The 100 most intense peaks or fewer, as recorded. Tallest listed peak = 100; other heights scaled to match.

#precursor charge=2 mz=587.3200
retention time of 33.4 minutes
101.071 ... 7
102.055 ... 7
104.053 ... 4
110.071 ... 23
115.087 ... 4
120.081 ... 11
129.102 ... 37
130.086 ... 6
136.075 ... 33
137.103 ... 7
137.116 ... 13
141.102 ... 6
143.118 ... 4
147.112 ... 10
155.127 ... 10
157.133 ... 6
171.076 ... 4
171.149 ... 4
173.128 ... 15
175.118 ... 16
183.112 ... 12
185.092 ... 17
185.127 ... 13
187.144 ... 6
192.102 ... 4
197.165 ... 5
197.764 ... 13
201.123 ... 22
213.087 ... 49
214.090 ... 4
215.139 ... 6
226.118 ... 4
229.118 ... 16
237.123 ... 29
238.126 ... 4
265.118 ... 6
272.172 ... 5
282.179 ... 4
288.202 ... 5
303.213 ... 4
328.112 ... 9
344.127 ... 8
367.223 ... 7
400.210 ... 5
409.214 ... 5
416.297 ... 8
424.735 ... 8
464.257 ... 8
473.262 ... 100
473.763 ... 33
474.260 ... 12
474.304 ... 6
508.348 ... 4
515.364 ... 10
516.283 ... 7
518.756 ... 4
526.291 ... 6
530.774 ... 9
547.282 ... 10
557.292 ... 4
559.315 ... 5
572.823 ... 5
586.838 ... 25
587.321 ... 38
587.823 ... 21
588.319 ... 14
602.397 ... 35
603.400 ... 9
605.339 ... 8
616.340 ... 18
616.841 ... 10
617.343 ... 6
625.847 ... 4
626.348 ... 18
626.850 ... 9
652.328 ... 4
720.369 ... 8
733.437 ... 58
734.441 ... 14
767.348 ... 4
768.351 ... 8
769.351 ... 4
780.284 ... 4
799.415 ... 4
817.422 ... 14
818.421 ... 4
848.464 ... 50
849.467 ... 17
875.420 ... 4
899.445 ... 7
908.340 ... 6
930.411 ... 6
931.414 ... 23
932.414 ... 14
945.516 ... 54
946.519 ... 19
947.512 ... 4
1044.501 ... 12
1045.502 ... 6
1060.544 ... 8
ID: IDPDMSVLRK 99%
Calculated monoisotopic mass: 1172.6223 Da | Intensity explained: 50% | Bond coverage: 9 of 9 | Protein's organism: Homo sapiens | Measured neutral mass: 1172.625 Da
Peak annotations:
y1	147.112
y2	303.213
y3	416.297
y4	515.364
y5	602.397
y6	733.437
y6^2+	367.223
y7	848.464
y7^2+	424.735
y8	945.516
y8^2+	473.262
y9	1060.544
y9^2+	530.774
b2	229.118
y1-H2O	129.102
y1-NH3	130.086
y8-H2O^2+	464.257
a2	201.123
precursor^2+	587.321
internal DPD	328.112
internal PDM	344.127
M immonium	104.053
y8^2+ M+1	473.763
y8^2+ M+2	474.260
precursor^2+ M+1	587.823
precursor^2+ M+2	588.319
y5 M+1	603.400
y6 M+1	734.441
y7 M+1	849.467
y8 M+1	946.519

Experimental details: Sample source (organism): Homo sapiens. Conditions of this sample: strain: HEK293; material: cells; extract: total proteome; method: SILAC labelling; fraction: 03. Protease for the digest: trypsin. Frag. method: HCD.